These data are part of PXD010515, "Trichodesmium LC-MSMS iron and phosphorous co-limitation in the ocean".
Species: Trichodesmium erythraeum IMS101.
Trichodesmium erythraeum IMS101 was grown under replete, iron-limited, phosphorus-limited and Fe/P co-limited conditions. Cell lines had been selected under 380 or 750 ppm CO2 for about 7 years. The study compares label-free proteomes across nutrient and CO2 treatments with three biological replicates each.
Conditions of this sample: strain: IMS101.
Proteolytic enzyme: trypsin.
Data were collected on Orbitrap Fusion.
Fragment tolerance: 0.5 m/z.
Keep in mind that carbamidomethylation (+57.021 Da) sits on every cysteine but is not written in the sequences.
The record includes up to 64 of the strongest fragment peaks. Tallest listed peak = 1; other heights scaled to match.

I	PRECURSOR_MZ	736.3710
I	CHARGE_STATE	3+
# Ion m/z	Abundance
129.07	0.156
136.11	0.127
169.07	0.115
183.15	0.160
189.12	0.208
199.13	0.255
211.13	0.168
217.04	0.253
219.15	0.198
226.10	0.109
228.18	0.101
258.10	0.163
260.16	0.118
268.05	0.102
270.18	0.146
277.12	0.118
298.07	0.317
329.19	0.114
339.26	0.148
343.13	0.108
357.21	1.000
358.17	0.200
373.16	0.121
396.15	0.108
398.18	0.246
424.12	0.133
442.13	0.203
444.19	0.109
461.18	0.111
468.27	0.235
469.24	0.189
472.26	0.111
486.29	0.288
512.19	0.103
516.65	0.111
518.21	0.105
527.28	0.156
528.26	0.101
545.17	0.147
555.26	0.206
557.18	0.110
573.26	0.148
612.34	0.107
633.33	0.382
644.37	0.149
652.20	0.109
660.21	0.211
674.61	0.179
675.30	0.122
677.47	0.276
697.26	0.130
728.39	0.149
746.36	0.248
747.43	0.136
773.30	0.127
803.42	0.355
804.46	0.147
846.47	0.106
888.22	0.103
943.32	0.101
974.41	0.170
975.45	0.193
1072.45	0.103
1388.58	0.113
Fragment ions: 357.21 y3, 633.33 y5, 803.42 y7, 298.07 b3-H2O, 486.29 y4, 199.13 b2-H2O, 217.04 b2, 746.36 y6, 468.27 y4-H2O, 189.12 a2, 555.26 b6-H2O, 442.13 b5-H2O, 358.17 y3 isotope, 974.41 y9 or b19^2, 129.07 y1-H2O, 728.39 y6-H2O, 644.37 a7, 573.26 b6, 804.46 y7 isotope, 545.17 y10^2 or a6, 747.43 y6 isotope, 260.16 y2, 1388.58 y13
Peptide call: DTVSGIVFADNNGNGLFEPLK
Confidence in the match: firm, 99%
Mods: none
Molecular formula: C98H151N25O33
Error: +0.3 ppm
Matched intensity: 50%
Bonds covered: 9 of 20
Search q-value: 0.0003
Protein: Cna B-type (Tery_3498, Q10YT6)
Taxon: Trichodesmium erythraeum
Neutral mass: 2206.091 Da